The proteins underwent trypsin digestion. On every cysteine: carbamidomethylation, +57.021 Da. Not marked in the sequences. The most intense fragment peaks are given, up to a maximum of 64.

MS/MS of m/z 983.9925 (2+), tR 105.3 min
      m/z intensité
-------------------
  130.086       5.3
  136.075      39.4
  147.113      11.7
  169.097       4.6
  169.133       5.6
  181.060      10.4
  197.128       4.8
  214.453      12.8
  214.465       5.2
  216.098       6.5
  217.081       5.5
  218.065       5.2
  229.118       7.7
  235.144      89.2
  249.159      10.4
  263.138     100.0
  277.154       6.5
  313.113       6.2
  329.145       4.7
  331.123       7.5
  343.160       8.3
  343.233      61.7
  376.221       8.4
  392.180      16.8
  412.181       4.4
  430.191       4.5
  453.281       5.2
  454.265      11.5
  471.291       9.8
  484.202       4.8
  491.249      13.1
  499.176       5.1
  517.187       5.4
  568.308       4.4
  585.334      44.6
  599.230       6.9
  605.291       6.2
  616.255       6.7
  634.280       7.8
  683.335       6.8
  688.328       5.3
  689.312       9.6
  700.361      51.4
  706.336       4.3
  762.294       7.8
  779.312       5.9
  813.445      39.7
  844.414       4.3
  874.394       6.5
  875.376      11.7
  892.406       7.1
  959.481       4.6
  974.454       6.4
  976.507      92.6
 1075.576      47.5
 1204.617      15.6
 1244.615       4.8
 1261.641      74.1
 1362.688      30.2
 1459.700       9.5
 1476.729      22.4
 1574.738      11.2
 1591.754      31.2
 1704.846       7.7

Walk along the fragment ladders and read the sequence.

Given a precursor m/z of 983.9925 and a charge of 2+, the neutral mass equals 1965.970 Da.

Reading the y ions from the C-terminus, with water plus a proton (19.018) as the start:
y1 147.113: +128.095 = K
y3 343.233: +196.120 = maybe P + V; order not shown
y4 471.291: +128.058 = Q
y5 585.334: +114.043 = N
y6 700.361: +115.027 = D
y7 813.445: +113.084 = L/I
y8 976.507: +163.062 = Y
y9 1075.576: +99.069 = V
y10 1204.617: +129.041 = E
y11 1261.641: +57.024 = G
y12 1362.688: +101.047 = T
y13 1476.729: +114.041 = N
y14 1591.754: +115.025 = D
y15 1704.846: +113.092 = L/I
MH+ exceeds the last y ion by 262.13, corresponding to maybe V + Y; order not shown

For the b series, read from the N-terminus and start from a proton (1.007):
b2 263.138: +262.131 = maybe V + Y; order not shown
b3 376.221: +113.083 = L/I
b4 491.249: +115.028 = D
b5 605.291: +114.042 = N
b6 706.336: +101.045 = T
b 892.406: +186.070 = maybe W, or A + D, or E + G; order not shown

The steps fix [262.131]LDNTGEVYLDNQ[196.120]K, where a mass stands for residues that they leave open. Leu and Ile weigh the same, so both are written L.

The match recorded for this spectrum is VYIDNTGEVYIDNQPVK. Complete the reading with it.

The gap of 262.131 is VY, calculated 262.132.
The gap of 196.120 is PV, calculated 196.121.
Calculated mass 1965.968 Da; observed 1965.970 Da.

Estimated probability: 0.99
Explained peaks: 263.14: b(2), 976.51: y(8), 235.14: a(2), 1261.64: y(11), 343.23: y(3), 700.36: y(6), 1075.58: y(9), 585.33: y(5), 813.45: y(7), 136.08: imm Y, 1591.75: y(14), 1362.69: y(12), 1476.73: y(13), 392.18: YID internal, 1204.62: y(10), 491.25: b(4), 147.11: y(1), 875.38: b(8)-NH3, 454.27: y(4)-NH3, 1574.74: y(14)-NH3, 249.16: YI-CO internal, 471.29: y(4), 689.31: b(6)-NH3, 1459.70: y(13)-NH3, 376.22: b(3), 343.16: IDN internal, 1704.85: y(15), 229.12: ID internal, 331.12: DNT internal, 892.41: b(8), 683.34: y(6)-NH3, 216.10: NT internal, 277.15: YI internal, 874.39: b(8)-H2O, 313.11: DNT-H2O internal, 605.29: b(5), 169.13: PV-CO internal, 688.33: b(6)-H2O, 130.09: y(1)-NH3, 453.28: y(4)-H2O, 1244.62: y(11)-NH3, 197.13: PV internal, 959.48: y(8)-NH3, 568.31: y(5)-NH3, 706.34: b(6), 844.41: y(15)-NH3(2+)